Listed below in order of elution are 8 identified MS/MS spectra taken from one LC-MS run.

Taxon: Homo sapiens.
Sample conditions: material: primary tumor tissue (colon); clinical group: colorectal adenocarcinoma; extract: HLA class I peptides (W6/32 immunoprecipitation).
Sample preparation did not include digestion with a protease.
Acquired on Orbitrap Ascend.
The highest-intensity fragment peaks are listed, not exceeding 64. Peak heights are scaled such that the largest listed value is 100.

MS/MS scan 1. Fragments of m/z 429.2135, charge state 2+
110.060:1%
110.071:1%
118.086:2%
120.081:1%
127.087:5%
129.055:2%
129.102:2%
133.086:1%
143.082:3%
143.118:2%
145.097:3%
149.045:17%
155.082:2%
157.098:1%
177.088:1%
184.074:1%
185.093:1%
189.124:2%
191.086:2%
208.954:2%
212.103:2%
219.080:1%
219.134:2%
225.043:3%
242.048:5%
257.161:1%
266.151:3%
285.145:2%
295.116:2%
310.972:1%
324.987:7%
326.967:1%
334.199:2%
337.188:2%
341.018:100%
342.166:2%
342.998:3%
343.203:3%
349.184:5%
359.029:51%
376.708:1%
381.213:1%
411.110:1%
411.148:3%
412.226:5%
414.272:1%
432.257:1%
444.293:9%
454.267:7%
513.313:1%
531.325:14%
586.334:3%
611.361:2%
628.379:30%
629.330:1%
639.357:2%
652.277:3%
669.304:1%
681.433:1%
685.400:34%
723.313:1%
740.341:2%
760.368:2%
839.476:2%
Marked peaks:
ion	m/z
y1	118.086
y2	189.124
y5	454.267
b2	219.080
b7	669.304
b8	740.341
b7-17	652.277
b8-17	723.313
a2	191.086
Candidate peptides:
* SMANPPAAV	90%

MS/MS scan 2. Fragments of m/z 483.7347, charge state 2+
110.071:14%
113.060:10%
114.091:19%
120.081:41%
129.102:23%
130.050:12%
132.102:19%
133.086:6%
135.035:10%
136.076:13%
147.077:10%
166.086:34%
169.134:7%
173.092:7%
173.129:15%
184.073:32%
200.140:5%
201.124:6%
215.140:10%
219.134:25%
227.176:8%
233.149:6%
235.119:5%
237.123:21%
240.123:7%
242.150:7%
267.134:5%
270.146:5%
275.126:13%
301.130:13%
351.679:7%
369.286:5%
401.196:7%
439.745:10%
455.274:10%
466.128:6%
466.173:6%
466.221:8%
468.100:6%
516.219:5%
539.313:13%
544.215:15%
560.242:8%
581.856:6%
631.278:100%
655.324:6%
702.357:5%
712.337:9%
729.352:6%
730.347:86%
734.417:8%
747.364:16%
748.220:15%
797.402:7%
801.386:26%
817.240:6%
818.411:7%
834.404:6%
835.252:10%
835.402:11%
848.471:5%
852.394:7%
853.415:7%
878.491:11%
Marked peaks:
ion	m/z
y1	166.086
y2	237.123
b2	275.126
b5	560.242
b6	631.278
b7	730.347
b8	801.386
b8(2+)	401.196
b7-18	712.337
internal AVA	242.150
imm. H	110.071
imm. F	120.081
Candidate peptides:
* HHGPMAVAF	99%

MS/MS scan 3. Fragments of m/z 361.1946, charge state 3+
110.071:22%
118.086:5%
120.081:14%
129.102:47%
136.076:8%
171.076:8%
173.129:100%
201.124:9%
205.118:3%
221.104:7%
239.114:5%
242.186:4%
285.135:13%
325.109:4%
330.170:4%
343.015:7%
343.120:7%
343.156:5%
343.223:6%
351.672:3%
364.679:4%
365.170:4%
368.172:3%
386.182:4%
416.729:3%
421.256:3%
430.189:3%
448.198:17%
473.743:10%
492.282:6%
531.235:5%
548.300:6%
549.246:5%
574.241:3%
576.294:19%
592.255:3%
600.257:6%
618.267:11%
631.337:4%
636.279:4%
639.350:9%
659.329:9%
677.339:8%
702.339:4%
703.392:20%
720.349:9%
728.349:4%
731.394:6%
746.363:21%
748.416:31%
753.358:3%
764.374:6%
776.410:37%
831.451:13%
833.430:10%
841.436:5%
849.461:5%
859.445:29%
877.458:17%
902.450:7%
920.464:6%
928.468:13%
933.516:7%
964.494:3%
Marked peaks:
ion	m/z
y1	118.086
y2	205.118
y6	753.358
b2	201.124
b4	492.282
b5	639.350
b6	776.410
b7	877.458
b8	964.494
b7-18	859.445
b8-18(2+)	473.743
a2	173.129
a6	748.416
a7	849.461
internal HT-18	221.104
internal HT	239.114
internal LK	242.186
internal FH	285.135
internal FHT-18	368.172
internal FHT	386.182
internal YFH	448.198
internal YFHT	549.246
internal KYFH	576.294
imm. H	110.071
imm. F	120.081
imm. Y	136.076
Candidate peptides:
* SLKYFHTSV	99%

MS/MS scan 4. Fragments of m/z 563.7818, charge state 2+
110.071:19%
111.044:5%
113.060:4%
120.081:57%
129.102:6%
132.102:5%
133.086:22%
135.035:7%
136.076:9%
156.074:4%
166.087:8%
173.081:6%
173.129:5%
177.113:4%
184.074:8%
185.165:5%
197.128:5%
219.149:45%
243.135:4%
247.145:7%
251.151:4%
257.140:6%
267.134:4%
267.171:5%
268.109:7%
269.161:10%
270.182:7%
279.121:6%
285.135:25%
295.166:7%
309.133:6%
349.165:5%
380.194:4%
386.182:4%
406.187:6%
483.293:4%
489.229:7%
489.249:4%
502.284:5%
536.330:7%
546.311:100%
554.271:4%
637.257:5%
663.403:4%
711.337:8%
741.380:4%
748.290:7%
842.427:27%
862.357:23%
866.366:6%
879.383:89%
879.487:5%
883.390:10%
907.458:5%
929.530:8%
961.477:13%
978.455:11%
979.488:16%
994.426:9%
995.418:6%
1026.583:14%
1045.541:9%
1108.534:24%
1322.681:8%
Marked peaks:
ion	m/z
y1	132.102
y2	269.161
y6	741.380
y7	842.427
y8	979.488
b2	285.135
b3	386.182
y2-18	251.151
y3-18	380.194
y4-18(2+)	247.145
y8-18	961.477
b8-18(2+)	489.229
a2	257.140
imm. H	110.071
imm. F	120.081
Candidate peptides:
* FHTETLEHL	99%

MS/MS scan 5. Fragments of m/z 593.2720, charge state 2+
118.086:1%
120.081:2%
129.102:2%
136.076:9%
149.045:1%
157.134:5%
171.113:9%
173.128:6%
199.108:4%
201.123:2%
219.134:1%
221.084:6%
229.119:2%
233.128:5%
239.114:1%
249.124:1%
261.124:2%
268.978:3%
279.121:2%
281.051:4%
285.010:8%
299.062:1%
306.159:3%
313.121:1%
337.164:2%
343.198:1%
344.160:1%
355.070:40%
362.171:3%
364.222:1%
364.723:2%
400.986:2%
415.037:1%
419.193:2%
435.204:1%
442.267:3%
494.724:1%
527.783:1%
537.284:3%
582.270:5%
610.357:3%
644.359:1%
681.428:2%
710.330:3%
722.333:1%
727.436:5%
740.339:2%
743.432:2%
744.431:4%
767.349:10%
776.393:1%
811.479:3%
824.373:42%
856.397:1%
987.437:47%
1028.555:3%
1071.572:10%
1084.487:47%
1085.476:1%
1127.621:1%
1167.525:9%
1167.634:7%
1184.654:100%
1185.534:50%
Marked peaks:
ion	m/z
y2	306.159
y3	435.204
y4	582.270
y5	710.330
y6	767.349
y7	824.373
y8	987.437
y9	1084.487
b2	199.108
b3	362.171
b4	419.193
b3-18	344.160
a2	171.113
prec	1185.534
imm. F	120.081
imm. Y	136.076
Candidate peptides:
* TPYGGQFERM	99%

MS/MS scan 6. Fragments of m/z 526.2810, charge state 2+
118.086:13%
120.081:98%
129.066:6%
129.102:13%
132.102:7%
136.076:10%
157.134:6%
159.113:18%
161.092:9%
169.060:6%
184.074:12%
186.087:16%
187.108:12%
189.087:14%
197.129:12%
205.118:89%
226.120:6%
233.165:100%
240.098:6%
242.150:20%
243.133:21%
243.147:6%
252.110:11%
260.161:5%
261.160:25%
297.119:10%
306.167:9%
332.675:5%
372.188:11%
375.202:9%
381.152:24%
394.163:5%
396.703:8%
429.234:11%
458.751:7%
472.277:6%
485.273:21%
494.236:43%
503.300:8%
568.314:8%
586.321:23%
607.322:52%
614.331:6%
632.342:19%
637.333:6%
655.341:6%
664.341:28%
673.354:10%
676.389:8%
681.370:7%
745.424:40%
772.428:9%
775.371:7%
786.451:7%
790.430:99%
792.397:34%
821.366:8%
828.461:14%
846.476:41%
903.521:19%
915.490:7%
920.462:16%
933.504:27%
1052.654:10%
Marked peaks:
ion	m/z
y1	132.102
y2	260.161
b2	252.110
b3	381.152
b4	494.236
b5	607.322
b6	664.341
b6(2+)	332.675
b7	792.397
b7(2+)	396.703
b8	920.462
y2-18	242.150
y2-17	243.133
b7-17	775.371
Candidate peptides:
* NHEILGQQI	99%
Probably mixed in: FLNKEITSV, 2+, precursor 525.80. Ions: y1 118.086, y2 205.118, b2 261.160, y3 306.167, b3 375.202, b4 503.300, b5 632.342, y6 676.389, b6 745.424, y7 790.430, b7 846.476, y8 903.521, b8 933.504

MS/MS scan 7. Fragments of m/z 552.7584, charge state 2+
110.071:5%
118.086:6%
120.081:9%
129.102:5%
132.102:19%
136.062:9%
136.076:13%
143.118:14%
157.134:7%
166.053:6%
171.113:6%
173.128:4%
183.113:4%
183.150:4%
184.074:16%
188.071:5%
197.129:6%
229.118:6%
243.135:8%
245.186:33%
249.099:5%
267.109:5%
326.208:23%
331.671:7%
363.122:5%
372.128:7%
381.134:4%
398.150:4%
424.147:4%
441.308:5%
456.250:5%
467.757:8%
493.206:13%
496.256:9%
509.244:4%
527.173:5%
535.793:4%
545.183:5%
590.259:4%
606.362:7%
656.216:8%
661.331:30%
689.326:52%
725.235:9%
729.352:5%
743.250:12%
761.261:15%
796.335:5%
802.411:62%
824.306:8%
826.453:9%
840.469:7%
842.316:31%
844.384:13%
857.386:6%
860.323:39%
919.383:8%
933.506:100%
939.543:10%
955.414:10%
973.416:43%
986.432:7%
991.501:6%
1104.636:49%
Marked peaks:
ion	m/z
y1	132.102
y2	245.186
b2	267.109
b3	398.150
b4	545.183
b6	761.261
b6(2+)	381.134
b7	860.323
b8	973.416
b2-18	249.099
b4-18	527.173
b5-18	656.216
b6-18	743.250
b6-18(2+)	372.128
b7-64	796.335
b7-18	842.316
imm. H	110.071
Candidate peptides:
* EHMM[Oxidation]ESVLI	95%

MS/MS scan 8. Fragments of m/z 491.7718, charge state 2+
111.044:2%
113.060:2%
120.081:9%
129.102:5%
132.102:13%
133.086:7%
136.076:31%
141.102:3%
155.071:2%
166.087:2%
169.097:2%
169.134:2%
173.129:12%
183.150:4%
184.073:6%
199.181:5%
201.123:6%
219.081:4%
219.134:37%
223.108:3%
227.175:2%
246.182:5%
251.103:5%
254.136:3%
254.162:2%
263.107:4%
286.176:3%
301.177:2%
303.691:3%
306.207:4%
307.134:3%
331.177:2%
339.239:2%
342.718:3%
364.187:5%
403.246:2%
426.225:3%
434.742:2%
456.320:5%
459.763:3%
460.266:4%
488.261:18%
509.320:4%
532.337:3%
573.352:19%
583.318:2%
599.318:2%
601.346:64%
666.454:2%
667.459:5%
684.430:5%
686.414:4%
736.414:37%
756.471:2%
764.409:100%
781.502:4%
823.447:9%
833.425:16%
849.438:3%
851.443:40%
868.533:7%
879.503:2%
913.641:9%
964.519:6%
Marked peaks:
ion	m/z
y1	132.102
y2	219.134
b2	254.162
b4	488.261
b5	601.346
b5(2+)	301.177
b6	764.409
b7	851.443
b7(2+)	426.225
y2-18	201.123
y3-18	364.187
b7-18	833.425
a4	460.266
a5	573.352
a6	736.414
a7	823.447
internal PA-28	141.102
internal PA	169.097
internal YS-28	223.108
internal YS	251.103
imm. Y	136.076
Candidate peptides:
* RPAYLYSL	99%